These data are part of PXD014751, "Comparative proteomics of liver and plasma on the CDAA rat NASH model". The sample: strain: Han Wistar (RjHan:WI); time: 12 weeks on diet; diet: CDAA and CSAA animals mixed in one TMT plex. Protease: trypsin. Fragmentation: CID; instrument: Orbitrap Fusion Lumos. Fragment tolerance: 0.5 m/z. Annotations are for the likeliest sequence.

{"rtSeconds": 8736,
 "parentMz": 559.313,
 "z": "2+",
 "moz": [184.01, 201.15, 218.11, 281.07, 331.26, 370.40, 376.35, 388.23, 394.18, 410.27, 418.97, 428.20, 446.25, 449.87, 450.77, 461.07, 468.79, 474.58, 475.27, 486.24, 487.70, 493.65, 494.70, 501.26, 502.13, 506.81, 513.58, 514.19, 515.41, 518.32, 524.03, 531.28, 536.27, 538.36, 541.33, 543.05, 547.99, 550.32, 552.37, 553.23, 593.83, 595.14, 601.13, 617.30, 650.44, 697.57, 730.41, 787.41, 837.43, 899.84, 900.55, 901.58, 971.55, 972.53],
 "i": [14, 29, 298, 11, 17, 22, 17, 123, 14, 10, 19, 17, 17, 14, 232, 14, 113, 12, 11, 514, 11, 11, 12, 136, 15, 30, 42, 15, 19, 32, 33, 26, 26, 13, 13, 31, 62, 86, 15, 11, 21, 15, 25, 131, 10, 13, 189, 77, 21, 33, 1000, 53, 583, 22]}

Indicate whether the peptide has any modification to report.
Yes, the peptide is modified: a TMT 6/10/11-plex tag on the N-terminus and carbamidomethylation on C2.

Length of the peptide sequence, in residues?
It contains 9 residues.

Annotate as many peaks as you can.
218.11 y2
388.23 y4
501.26 y5
518.32 b3
617.30 b4
730.41 b5
787.41 b6
900.55 b7
971.55 b8
201.15 y2-17
550.32 precursor-18^2+
502.13 y5 iso1
901.58 b7 iso1
972.53 b8 iso1

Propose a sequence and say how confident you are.
1. (tmt)-AC(cam)GVIGIAQ - 0.99